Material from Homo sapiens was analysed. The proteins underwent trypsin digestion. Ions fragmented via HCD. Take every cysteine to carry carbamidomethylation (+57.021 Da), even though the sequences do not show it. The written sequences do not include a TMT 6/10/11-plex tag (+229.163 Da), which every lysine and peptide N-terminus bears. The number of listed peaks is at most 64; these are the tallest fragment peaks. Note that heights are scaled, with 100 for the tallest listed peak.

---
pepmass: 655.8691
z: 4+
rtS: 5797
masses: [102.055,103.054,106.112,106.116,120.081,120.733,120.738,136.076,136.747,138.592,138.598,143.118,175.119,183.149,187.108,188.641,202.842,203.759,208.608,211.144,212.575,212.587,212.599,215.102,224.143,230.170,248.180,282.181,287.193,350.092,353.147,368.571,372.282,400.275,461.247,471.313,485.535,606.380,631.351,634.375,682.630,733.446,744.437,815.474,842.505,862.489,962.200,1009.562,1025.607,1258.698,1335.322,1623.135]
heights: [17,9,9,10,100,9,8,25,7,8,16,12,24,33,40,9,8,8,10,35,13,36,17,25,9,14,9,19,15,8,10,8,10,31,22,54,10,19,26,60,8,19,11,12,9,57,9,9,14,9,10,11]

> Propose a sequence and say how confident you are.
GIAYVEFVDVSSVPLAIGLTGQR
Match probability: 99%

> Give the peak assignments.
immonium E at 102.055 | immonium F at 120.081 | immonium Y at 136.076 | y1 at 175.119 | internal-PL-CO at 183.149 | internal-VS at 187.108 | internal-PL at 211.144 | internal-VD at 215.102 | cleaved tag at 230.170 | internal-PLA at 282.181 | b1 at 287.193 | a2 at 372.282 | b2 at 400.275 | y4 at 461.247 | b3 at 471.313 | a4 at 606.380 | y6 at 631.351 | b4 at 634.375 | b5 at 733.446 | y7 at 744.437 | y8 at 815.474 | b6 at 862.489 | b7 at 1009.562 | y10 at 1025.607

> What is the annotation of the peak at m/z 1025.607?
Assignment for m/z 1025.607: y10, i.e. the last 10 residues (PLAIGLTGQR), charge 1+.

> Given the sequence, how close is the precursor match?
Calculation gives m/z 655.8691, hence an error of -0.1 ppm.